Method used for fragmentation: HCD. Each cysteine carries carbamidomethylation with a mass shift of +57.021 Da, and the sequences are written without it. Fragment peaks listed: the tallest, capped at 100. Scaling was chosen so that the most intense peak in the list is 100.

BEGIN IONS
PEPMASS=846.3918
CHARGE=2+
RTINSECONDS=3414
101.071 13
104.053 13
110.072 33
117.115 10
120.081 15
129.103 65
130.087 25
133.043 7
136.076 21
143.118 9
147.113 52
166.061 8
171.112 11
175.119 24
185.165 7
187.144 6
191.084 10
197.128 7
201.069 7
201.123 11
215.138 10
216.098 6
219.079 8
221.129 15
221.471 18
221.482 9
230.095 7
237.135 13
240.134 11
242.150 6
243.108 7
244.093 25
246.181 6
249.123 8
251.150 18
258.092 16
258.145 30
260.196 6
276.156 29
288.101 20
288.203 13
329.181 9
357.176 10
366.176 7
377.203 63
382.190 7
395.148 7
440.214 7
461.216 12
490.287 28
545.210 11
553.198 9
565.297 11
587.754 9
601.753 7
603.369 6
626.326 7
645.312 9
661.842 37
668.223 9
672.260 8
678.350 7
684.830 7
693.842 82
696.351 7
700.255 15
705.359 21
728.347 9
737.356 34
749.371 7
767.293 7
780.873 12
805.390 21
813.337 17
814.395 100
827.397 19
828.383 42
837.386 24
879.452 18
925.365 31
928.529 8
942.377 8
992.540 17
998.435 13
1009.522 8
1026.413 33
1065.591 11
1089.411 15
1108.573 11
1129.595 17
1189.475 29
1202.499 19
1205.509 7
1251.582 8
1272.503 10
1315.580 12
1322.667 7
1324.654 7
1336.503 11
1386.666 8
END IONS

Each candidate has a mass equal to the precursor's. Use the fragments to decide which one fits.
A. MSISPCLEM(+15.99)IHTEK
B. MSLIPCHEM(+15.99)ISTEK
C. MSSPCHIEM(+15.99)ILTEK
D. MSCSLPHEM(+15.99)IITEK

C. Totals of matched b and y ions: 7 for A, 7 for B, 23 for C and 16 for D.

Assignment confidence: high, 99%
Interpreted peaks:
ion	m/z
immonium M	104.05
immonium H	110.07
y1-H2O	129.10
y1-NH3	130.09
immonium C(cam)	133.04
y1	147.11
internal LT-CO	187.14
a2	191.08
internal LT-H2O	197.13
b2-H2O	201.07
internal LT	215.14
b2	219.08
internal PC-CO	230.10
internal HI	251.15
internal PC	258.09
y2-H2O	258.15
y2	276.16
b3-H2O	288.10
y3	377.20
internal PCH	395.15
y4	490.29
b9²⁺	545.21
y9²⁺	565.30
b10²⁺	601.75
y5	603.37
y10²⁺	645.31
y11-CH4SO²⁺	661.84
a6	672.26
y11-H2O²⁺	684.83
y11²⁺	693.84
b6	700.26
y12-CH4SO²⁺	705.36
y12-H2O²⁺	728.35
y12²⁺	737.36
y13²⁺	780.87
b7	813.34
precursor-CH4SO²⁺	814.40
precursor-H2O²⁺	837.39
y7	879.45
y8-CH4SO	928.53
b8	942.38
y8	992.54
y9-CH4SO	1065.59
b9	1089.41
y9	1129.60
b10	1202.50
b11-CH4SO	1251.58
b11	1315.58
y11-CH4SO	1322.67
y11	1386.67